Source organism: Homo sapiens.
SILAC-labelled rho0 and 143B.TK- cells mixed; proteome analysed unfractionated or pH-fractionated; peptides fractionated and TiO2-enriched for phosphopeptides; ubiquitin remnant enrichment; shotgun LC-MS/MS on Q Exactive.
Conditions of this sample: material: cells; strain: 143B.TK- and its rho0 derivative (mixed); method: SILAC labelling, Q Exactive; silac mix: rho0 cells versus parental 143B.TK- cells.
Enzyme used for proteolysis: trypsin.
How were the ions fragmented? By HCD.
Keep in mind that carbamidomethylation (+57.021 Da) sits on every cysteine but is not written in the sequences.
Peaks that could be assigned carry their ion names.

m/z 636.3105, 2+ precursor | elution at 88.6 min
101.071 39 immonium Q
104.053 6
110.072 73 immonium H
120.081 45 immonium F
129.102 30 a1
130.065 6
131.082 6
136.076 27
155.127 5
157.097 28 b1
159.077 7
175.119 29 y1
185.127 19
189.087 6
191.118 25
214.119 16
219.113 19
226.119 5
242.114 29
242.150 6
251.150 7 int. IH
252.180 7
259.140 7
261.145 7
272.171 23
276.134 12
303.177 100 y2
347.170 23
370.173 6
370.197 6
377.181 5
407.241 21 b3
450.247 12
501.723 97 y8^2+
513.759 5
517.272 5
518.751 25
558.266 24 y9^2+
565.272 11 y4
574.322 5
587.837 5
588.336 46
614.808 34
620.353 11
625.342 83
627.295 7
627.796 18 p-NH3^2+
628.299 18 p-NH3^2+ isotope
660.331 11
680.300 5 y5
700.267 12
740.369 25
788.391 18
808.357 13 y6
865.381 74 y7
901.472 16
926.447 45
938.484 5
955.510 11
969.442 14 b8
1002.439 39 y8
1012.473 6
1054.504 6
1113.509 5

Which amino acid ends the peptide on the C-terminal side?
R = arginine.

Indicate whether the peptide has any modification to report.
Yes: carbamylation on the N-terminus.

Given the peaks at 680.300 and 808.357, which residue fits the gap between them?
Measured gap 128.057 versus residue mass 128.059: a match to glutamine (Q).

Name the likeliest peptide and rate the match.
(+43.01)-IIHGQDFDQR
Confidence: high
Also possible: none

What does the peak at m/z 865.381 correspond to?
The peak at m/z 865.381 is y7: the last 7 residues (GQDFDQR), charge 1+.